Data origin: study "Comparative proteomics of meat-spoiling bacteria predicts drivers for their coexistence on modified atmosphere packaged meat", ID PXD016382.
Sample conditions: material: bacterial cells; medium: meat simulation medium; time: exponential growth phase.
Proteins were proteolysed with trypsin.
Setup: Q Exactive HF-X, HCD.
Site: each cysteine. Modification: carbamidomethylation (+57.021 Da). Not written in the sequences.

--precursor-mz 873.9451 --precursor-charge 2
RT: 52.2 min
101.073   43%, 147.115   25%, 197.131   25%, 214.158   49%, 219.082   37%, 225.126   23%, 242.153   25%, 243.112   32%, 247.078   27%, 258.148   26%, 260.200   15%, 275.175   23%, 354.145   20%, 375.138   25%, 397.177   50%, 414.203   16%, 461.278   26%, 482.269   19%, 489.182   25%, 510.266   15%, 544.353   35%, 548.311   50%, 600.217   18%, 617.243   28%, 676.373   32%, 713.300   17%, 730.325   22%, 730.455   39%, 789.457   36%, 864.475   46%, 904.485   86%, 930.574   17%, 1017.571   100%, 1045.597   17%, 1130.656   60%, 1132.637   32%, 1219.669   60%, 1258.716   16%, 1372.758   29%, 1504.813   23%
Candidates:
1. DMQNQLLDLQSSVQK (very likely, 90%)
PTMs: none | Elemental formula: C72H123N21O27S | Error: +7.9 ppm | Explained intensity: 65% | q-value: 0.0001 | Protein match: Quaternary amine transport ATP-binding protein (RAK27_16970, A0AAW9KDZ1) | Protein's organism: Carnobacterium maltaromaticum | Precursor neutral mass: 1745.876 Da
Fragment annotation: 147.115 (y1), 275.175 (y2), 461.278 (y4), 548.311 (y5), 676.373 (y6), 789.457 (y7), 904.485 (y8), 1017.571 (y9), 1130.656 (y10), 1258.716 (y11), 1372.758 (y12), 247.078 (b2), 375.138 (b3), 489.182 (b4), 617.243 (b5), 730.325 (b6), 258.148 (y2-NH3), 600.217 (b5-NH3), 713.300 (b6-NH3), 219.082 (a2), 214.158 (int. QL-CO), 242.153 (int. QL), 243.112 (int. QN), 101.073 (immonium Q)